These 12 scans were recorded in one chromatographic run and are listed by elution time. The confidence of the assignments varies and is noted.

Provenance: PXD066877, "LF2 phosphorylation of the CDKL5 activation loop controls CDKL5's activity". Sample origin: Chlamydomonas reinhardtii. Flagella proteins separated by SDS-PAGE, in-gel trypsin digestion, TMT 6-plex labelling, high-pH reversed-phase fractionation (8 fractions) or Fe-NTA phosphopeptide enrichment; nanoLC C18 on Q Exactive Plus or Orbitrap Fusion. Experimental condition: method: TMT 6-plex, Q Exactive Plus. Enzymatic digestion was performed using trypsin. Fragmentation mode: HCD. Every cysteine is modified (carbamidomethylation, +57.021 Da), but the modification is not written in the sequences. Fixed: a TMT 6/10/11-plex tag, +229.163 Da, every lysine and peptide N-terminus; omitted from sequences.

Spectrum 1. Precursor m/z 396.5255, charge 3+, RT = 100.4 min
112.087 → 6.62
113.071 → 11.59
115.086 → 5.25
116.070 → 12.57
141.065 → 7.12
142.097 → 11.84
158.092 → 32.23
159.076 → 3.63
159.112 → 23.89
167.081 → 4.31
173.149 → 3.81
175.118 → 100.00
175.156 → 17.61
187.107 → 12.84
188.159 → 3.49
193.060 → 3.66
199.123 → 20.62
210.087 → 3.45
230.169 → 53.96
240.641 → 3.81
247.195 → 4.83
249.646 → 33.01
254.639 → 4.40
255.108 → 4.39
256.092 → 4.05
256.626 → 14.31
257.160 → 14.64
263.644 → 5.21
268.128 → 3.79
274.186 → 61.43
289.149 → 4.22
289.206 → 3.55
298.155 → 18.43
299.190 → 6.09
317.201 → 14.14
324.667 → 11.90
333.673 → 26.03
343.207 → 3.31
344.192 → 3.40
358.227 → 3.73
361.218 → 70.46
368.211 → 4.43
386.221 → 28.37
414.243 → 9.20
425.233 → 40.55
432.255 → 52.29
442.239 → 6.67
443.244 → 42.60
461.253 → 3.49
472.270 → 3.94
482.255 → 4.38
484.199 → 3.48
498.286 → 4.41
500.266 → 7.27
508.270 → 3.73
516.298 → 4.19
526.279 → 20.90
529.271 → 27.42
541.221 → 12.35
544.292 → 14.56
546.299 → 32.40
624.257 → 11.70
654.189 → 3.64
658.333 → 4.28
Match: SS[+79.9663]GTNASVR
Match probability: 95%
Formula: C41[13C]4H80N14[15N]O20P
Matched intensity: 65%
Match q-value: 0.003
Taxon: Chlamydomonas reinhardtii
Peak identities:
y1	175.118
y2	274.186
y3	361.218
y4	432.255
y5	546.299
b1	317.201
b2	484.199
b3	541.221
y1-NH3	158.092
y2-NH3	257.160
y3-H2O	343.207
y3-NH3	344.192
y4-H2O	414.243
y5-NH3	529.271
b2-H3PO4	386.221
b3-H3PO4	443.244
b4-H3PO4	544.292
b4-H2O	624.257
b5-H3PO4	658.333
a1	289.206
internal-GT-H2O	141.065
internal-GT	159.076
internal-SV-CO	159.112
internal-SV	187.107
imm. R-NH3	112.087
tag ion	230.169

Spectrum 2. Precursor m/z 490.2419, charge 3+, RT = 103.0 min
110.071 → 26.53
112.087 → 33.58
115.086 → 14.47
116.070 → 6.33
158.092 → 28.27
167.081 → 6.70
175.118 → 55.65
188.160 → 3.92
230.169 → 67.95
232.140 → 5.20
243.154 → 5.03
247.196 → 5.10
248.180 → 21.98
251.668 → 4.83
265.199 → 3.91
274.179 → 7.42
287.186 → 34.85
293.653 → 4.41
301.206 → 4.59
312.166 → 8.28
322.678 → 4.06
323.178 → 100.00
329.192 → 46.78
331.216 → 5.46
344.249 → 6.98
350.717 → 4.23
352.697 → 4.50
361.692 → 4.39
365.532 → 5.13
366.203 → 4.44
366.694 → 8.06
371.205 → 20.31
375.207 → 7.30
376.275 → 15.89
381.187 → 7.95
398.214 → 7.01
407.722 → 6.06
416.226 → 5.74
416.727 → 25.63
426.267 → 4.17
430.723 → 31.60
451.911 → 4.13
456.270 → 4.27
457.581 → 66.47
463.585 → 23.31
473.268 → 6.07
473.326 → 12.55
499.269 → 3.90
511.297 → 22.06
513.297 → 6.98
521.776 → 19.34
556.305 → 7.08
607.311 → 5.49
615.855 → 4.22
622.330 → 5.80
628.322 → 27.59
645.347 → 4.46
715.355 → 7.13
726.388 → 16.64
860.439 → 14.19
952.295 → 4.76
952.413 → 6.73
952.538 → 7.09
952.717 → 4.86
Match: RGSDSQIS[+79.9663]PGR
Match probability: 99%
Formula: C53[13C]4H99N19[15N]O23P
Matched intensity: 61%
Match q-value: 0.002
Taxon: Chlamydomonas reinhardtii
Peak identities:
y1	175.118
y2	232.140
y3	329.192
b4	645.347
b4++	323.178
b5++	366.694
b6	860.439
b6++	430.723
y1-NH3	158.092
y3-NH3	312.166
y4-H3PO4	398.214
y5-H3PO4	511.297
y7-H3PO4	726.388
b2-NH3	426.267
b3-NH3	513.297
b4-NH3	628.322
b5-NH3	715.355
b8-H3PO4++	521.776
p-H3PO4+++	457.581
imm. R-NH3	112.087
tag ion	230.169

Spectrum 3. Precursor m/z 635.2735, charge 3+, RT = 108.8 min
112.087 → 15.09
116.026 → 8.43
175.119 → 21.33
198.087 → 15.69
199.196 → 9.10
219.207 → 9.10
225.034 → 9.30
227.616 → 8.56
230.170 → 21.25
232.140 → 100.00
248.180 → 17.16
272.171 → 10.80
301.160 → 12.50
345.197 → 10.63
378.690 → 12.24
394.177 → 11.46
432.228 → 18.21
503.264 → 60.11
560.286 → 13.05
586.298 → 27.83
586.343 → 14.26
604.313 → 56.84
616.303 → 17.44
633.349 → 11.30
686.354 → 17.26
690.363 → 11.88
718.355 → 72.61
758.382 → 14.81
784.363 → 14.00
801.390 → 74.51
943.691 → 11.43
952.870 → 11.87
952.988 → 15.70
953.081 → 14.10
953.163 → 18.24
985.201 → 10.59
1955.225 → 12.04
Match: DSATNT[+79.9663]PDNSVM[+15.9949]NGR
Match probability: 60%
Lower-ranked matches: DSATNTPDNS[+79.9663]VM[+15.9949]NGR (40%)
Too few site-determining ions to place the modification firmly.
Taxon: Chlamydomonas reinhardtii
Peak identities (best match):
y1	175.119
y2	232.140
b1	345.197
b2	432.228
b3	503.264
b4	604.313
b5	718.355
b4-H2O	586.298
b6-H3PO4	801.390
a5	690.363
imm. R-NH3	112.087
tag ion	230.170

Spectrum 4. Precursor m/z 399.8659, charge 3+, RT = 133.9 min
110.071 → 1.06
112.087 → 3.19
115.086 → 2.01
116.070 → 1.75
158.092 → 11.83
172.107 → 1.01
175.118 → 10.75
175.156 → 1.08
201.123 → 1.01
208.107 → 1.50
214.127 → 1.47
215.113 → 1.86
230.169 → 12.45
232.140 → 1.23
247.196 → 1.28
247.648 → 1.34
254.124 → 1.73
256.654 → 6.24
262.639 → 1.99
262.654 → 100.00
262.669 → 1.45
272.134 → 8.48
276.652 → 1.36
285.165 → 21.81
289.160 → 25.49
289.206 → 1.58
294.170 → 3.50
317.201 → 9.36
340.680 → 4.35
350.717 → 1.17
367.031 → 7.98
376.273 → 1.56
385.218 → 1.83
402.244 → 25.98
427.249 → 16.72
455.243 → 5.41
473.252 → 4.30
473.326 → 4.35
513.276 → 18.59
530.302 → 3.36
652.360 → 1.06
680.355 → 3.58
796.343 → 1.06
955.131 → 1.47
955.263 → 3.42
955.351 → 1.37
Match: SSS[+79.9663]PQLGGR
Match probability: 65%
Lower-ranked matches: SS[+79.9663]SPQLGGR (30%)
Too few site-determining ions to place the modification firmly.
Taxon: Chlamydomonas reinhardtii
Peak identities (best match):
y1	175.118
y2	232.140
y3	289.160
y4	402.244
y5	530.302
b1	317.201
b5	796.343
y1-NH3	158.092
y2-H2O	214.127
y2-NH3	215.113
y3-NH3	272.134
y4-NH3	385.218
y5-NH3	513.276
b3-H3PO4	473.252
a1	289.206
imm. R-NH3	112.087
tag ion	230.169

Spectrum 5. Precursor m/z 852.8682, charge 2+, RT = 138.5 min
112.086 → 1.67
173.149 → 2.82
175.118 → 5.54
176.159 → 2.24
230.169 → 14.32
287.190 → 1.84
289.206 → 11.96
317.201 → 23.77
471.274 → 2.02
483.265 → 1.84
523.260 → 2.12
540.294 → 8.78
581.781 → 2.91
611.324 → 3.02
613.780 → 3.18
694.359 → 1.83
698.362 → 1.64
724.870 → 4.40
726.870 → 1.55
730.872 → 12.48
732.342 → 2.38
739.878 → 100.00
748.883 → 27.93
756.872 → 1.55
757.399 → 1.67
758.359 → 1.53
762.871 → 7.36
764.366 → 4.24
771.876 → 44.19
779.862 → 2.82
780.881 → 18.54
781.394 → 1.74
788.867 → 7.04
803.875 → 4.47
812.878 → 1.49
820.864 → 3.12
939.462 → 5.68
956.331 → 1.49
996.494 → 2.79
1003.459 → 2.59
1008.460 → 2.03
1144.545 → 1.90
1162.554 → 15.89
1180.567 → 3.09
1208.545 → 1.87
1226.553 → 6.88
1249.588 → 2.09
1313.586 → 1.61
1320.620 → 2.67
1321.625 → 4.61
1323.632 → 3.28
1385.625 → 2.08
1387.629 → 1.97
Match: SPGS[+79.9663]SASM[+15.9949]AGPAGM[+15.9949]R
Match probability: 60%
Lower-ranked matches: SPGSS[+79.9663]ASM[+15.9949]AGPAGM[+15.9949]R (20%); SPGSSAS[+79.9663]M[+15.9949]AGPAGM[+15.9949]R (10%)
Too few site-determining ions to place the modification firmly.
Taxon: Chlamydomonas reinhardtii
Peak identities (best match):
y1	175.118
b1	317.201
b3	471.274
y5-CH4SO	483.265
y7-CH4SO	611.324
y8-CH4SO	758.359
b4-H3PO4	540.294
b6-H3PO4	698.362
b9-H3PO4	1003.459
a1	289.206
p-H3PO4++	803.875
p-CH4SO++	820.864
imm. R-NH3	112.086
tag ion	230.169

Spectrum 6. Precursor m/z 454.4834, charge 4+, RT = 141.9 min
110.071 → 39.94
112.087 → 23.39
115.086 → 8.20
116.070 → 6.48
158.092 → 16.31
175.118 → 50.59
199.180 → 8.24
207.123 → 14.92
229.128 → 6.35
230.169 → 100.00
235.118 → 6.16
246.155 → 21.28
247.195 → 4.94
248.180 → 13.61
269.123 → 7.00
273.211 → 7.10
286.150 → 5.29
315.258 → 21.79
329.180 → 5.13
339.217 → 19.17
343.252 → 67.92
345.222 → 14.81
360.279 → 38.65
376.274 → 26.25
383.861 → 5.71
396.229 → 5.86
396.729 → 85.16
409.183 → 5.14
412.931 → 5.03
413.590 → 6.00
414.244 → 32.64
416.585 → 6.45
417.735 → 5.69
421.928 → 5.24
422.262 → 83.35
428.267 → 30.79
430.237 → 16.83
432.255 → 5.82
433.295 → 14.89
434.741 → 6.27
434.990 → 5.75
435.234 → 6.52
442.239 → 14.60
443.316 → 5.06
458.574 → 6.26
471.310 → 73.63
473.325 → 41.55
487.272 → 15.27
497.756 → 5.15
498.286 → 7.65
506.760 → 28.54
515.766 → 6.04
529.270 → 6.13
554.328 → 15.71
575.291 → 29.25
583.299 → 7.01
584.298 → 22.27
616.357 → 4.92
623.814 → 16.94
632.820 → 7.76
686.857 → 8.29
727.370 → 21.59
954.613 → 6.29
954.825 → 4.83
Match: LQPHERPTDS[+79.9663]VAR
Match probability: 85%
Lower-ranked matches: LQPHERPT[+79.9663]DSVAR (15%)
Too few site-determining ions to place the modification firmly.
Formula: C71[13C]4H125N23[15N]O26P
Matched intensity: 53%
Taxon: Chlamydomonas reinhardtii
Peak identities (best match):
y1	175.118
y2	246.155
y3	345.222
b1	343.252
b2	471.310
b5++	417.735
b9+++	435.234
y1-NH3	158.092
y2-NH3	229.128
y4-H3PO4	414.244
y5-H3PO4	529.270
y7-H3PO4	727.370
y8-H3PO4++	442.239
y9-H3PO4++	506.760
y10-H3PO4++	575.291
y11-H3PO4++	623.814
b6-NH3++	487.272
b10-H3PO4++	686.857
a1	315.258
a2	443.316
internal-PH-CO	207.123
internal-PH	235.118
internal-ER	286.150
imm. H	110.071
imm. R-NH3	112.087
tag ion	230.169

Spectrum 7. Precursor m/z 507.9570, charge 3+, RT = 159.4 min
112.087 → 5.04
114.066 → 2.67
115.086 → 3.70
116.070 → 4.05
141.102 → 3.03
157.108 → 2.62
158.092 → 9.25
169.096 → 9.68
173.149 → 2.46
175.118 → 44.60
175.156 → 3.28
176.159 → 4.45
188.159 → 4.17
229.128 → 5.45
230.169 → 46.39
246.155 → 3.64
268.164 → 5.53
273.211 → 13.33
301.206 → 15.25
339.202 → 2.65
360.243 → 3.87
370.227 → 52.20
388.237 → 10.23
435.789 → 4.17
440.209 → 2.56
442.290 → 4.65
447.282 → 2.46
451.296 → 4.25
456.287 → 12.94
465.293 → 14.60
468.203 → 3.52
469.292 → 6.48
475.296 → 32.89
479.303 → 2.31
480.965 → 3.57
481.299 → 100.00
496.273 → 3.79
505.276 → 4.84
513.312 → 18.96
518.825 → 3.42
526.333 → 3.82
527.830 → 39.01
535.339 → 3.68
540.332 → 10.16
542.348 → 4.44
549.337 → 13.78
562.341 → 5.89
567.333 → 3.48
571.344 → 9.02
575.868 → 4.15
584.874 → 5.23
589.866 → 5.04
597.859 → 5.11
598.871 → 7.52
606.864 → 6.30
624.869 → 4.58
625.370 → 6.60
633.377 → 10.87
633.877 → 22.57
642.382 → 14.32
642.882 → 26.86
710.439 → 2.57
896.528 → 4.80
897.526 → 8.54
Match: AS[+79.9663]PSKPAVAR
Match probability: 99%
Formula: C58[13C]8H115N16[15N]2O20P
Matched intensity: 53%
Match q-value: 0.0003
Taxon: Chlamydomonas reinhardtii
Peak identities:
y1	175.118
y2	246.155
y5	513.312
y6++	435.789
y7++	479.303
y8++	527.830
b1	301.206
b2	468.203
b5++	505.276
y1-H2O	157.108
y1-NH3	158.092
y2-NH3	229.128
y8-H2O++	518.825
y9-H3PO4++	562.341
b2-H3PO4	370.227
b5-H3PO4++	456.287
b5-H2O++	496.273
b7-H3PO4++	540.332
b8-H3PO4++	589.866
a1	273.211
a2	440.209
p-H3PO4+++	475.296
internal-PA-CO	141.102
internal-PA	169.096
internal-PAV	268.164
internal-PAVA	339.202
internal-PSK	542.348
internal-PSKPA	710.439
imm. R-NH3	112.087
tag ion	230.169

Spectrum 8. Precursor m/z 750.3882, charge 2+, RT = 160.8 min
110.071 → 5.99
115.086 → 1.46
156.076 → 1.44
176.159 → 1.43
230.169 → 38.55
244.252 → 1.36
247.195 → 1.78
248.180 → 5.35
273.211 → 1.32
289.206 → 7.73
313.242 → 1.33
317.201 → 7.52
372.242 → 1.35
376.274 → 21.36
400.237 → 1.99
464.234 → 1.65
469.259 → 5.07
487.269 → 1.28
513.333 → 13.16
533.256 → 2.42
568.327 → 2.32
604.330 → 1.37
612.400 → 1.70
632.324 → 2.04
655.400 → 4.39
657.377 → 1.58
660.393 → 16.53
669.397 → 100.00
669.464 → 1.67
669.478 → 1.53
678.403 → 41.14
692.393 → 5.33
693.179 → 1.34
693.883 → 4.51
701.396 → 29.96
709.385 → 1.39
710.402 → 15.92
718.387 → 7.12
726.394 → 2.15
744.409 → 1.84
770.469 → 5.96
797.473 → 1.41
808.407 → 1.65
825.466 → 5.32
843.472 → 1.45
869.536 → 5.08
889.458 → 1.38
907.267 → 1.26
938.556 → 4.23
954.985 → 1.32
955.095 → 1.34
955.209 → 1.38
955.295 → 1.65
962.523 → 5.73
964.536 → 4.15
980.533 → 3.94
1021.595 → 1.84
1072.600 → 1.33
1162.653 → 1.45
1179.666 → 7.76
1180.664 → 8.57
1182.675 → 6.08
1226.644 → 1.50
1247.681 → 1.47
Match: SM[+15.9949]S[+79.9663]VTGVHK
Match probability: 99%
Formula: C55[13C]8H109N14[15N]2O21PS
Matched intensity: 36%
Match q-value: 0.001
Taxon: Chlamydomonas reinhardtii
Peak identities:
y1	376.274
y2	513.333
y3	612.400
y5	770.469
y6	869.536
b1	317.201
b2	464.234
y7-H3PO4	938.556
b2-CH4SO	400.237
b3-H3PO4	533.256
b4-H3PO4	632.324
b7-H3PO4	889.458
a1	289.206
p-H3PO4++	701.396
p-CH4SO++	718.387
imm. H	110.071
tag ion	230.169

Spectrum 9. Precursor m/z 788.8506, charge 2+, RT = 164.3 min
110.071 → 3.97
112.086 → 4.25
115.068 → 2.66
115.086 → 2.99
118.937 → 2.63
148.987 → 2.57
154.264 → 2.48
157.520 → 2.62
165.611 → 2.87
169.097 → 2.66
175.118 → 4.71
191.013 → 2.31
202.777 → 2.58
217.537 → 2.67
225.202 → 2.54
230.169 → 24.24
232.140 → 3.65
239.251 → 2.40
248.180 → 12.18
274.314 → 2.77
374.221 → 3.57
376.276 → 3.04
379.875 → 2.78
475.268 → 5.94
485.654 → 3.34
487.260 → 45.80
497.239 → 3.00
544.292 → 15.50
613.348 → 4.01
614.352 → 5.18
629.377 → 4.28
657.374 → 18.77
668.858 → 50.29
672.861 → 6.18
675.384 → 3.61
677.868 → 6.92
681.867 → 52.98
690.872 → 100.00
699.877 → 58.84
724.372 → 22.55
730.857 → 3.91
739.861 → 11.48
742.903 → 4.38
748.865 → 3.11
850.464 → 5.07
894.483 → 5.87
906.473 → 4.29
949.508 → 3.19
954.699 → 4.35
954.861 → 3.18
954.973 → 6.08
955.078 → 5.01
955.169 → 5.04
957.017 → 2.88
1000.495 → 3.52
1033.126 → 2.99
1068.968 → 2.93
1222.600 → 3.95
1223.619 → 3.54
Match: GSTS[+79.9663]LPAS[+79.9663]PSAGR
Match probability: 95%
Formula: C56[13C]4H104N17[15N]O27P2
Matched intensity: 27%
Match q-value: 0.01
Taxon: Chlamydomonas reinhardtii
Peak identities:
y1	175.118
y2	232.140
y5	487.260
b2	374.221
b3	475.268
y8-H3PO4	724.372
b4-H3PO4	544.292
b5-H3PO4	657.374
p-H3PO4++	739.861
imm. R-NH3	112.086
tag ion	230.169

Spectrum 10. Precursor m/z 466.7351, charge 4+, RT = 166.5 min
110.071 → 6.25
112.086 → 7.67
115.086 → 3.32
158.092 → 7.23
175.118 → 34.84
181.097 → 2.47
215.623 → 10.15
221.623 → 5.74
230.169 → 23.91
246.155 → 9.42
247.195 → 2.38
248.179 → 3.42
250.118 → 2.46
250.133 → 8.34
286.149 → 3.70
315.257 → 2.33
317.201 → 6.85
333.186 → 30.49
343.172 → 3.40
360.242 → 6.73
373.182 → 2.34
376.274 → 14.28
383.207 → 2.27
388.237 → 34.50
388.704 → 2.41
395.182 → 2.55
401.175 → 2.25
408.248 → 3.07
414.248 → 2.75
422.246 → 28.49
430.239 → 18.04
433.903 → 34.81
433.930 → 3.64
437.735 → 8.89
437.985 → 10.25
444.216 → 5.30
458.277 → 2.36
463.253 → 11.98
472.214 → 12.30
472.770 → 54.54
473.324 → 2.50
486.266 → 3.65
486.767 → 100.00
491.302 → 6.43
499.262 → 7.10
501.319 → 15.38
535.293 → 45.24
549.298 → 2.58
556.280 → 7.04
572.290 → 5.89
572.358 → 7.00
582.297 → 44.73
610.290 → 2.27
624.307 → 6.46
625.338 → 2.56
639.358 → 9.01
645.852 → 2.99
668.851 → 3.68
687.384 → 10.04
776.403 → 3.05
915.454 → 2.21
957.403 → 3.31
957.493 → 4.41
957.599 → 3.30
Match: SALADREPPTS[+79.9663]PSAR
Match probability: 95%
Formula: C72[13C]4H128N22[15N]O29P
Matched intensity: 60%
Taxon: Chlamydomonas reinhardtii
Peak identities:
y1	175.118
y2	246.155
y3	333.186
y4	430.239
y4++	215.623
b1	317.201
b2	388.237
b3	501.319
b4	572.358
b5	687.384
b6++	422.246
b7++	486.767
b8++	535.293
y1-NH3	158.092
y5-H3PO4	499.262
y5-H3PO4++	250.133
b10-H2O++	625.338
b11-H3PO4++	668.851
a2	360.242
a3	473.324
internal-RE	286.149
internal-ADR	343.172
internal-DRE	401.175
internal-ADRE	472.214
imm. R-NH3	112.086
tag ion	230.169

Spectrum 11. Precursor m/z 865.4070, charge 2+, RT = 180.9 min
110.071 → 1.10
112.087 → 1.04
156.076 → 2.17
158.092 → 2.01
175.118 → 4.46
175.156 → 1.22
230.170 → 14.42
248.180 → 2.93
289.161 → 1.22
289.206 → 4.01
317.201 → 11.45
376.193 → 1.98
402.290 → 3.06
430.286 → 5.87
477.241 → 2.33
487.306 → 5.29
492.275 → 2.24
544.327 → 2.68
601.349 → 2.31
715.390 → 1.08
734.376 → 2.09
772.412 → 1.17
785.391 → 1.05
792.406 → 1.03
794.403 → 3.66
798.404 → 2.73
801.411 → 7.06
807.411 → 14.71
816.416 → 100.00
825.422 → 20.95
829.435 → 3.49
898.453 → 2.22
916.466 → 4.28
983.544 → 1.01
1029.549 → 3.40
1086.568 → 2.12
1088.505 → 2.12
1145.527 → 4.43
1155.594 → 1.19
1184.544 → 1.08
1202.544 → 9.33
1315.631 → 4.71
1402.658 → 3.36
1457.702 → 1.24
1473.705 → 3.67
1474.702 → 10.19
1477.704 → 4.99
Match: SLGGGGGGGSLGS[+79.9663]TSGGR
Match probability: 95%
Formula: C62[13C]4H114N22[15N]O29P
Matched intensity: 70%
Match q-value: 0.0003
Taxon: Chlamydomonas reinhardtii
Peak identities:
y1	175.118
y3	289.161
y4	376.193
y5	477.241
b1	317.201
b2	430.286
b3	487.306
b4	544.327
b5	601.349
b7	715.390
b8	772.412
b9	829.435
b10	916.466
b11	1029.549
b12	1086.568
y1-NH3	158.092
y14-H3PO4	1088.505
y15-H3PO4	1145.527
y16-H3PO4	1202.544
y17-H3PO4	1315.631
b10-H2O	898.453
b13-H3PO4	1155.594
b17-H3PO4	1457.702
a1	289.206
a2	402.290
p-H3PO4++	816.416
imm. R-NH3	112.087
tag ion	230.170

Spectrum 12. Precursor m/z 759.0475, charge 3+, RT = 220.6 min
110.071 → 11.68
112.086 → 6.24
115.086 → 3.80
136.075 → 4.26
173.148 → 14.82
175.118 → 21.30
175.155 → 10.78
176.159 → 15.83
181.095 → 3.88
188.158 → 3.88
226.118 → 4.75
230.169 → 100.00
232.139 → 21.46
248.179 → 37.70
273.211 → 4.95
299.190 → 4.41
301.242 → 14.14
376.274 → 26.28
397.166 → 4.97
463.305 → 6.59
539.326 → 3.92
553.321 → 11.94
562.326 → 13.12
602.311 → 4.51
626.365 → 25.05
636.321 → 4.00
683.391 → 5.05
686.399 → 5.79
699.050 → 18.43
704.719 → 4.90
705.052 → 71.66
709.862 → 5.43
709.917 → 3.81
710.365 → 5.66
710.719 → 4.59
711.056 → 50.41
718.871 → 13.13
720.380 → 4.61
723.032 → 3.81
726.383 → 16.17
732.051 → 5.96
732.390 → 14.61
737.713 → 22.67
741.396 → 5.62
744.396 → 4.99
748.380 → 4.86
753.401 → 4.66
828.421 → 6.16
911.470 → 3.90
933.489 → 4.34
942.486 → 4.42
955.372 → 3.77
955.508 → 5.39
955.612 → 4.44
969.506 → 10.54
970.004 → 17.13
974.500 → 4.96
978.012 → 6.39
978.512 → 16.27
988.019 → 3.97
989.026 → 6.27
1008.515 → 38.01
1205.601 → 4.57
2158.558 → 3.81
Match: S[+79.9663]TNFSKPM[+15.9949]SDYSK
Match probability: 98%
Formula: C88[13C]12H159N19[15N]3O33PS
Matched intensity: 36%
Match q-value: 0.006
Taxon: Chlamydomonas reinhardtii
Peak identities:
y1	376.274
y2	463.305
y3	626.365
y4	741.396
y5	828.421
b1	397.166
b6++	602.311
y7-CH4SO	1008.515
b5-H3PO4	748.380
b6-H3PO4++	553.321
b9-H3PO4++	718.871
p-H3PO4+++	726.383
p-CH4SO+++	737.713
imm. Y	136.075
tag ion	230.169